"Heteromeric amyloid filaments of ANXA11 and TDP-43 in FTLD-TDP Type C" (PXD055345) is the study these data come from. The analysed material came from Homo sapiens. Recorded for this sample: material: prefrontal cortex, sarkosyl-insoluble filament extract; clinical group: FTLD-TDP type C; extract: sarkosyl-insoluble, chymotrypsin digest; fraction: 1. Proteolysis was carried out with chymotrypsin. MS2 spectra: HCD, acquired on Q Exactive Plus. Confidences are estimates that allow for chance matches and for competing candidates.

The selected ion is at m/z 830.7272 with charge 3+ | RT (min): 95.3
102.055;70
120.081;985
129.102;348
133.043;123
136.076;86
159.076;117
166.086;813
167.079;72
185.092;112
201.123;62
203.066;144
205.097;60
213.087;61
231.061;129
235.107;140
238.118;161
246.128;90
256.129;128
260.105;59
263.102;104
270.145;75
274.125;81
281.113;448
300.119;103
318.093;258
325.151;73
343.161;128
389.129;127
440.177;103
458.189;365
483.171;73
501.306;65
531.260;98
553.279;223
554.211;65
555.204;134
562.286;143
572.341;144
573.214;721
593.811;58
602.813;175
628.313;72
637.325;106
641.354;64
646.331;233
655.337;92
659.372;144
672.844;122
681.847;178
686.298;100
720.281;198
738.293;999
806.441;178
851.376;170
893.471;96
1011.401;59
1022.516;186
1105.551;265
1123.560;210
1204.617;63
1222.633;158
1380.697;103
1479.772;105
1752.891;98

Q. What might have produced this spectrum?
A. KLSTAASFSQ(+0.98)TVSAVC(+57.02)LPSASDDF - 99%

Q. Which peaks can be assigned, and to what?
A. imm. F 120.081; imm. C(cam) 133.043; int. AS 159.076; y1 166.086; int. PS 185.092; int. LS 201.123; int. SD 203.066; int. DD 231.061; int. SF 235.107; int. PSA-H2O 238.118; int. PSA 256.129; int. VC(+57.02) 260.105; y2-H2O 263.102; y2 281.113; int. SDD 318.093; int. PSAS 343.161; int. ASDD 389.129; int. PSASD 458.189; y4 483.171; b5 501.306; b11-H2O++ 553.279; y5 554.211; b11++ 562.286; b6 572.341; int. PSASDD 573.214; b12-H2O++ 602.813; b7-H2O 641.354; b13-H2O++ 646.331; b13++ 655.337; b7 659.372; b14-H2O++ 681.847; y7-H2O 720.281; y7 738.293; b8 806.441; y8 851.376; b9 893.471; y9 1011.401; b10 1022.516; b22++ 1105.551; b11 1123.560; b12-H2O 1204.617; b12 1222.633; b14 1380.697; b15 1479.772; b17 1752.891

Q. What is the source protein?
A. Chymotrypsinogen A (P00766, Bos taurus), residues 107 to 130.

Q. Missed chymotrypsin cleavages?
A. 2 missed, following L2 and F8.

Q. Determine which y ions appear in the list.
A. y1, y2, y4, y5, y7, y8 and y9.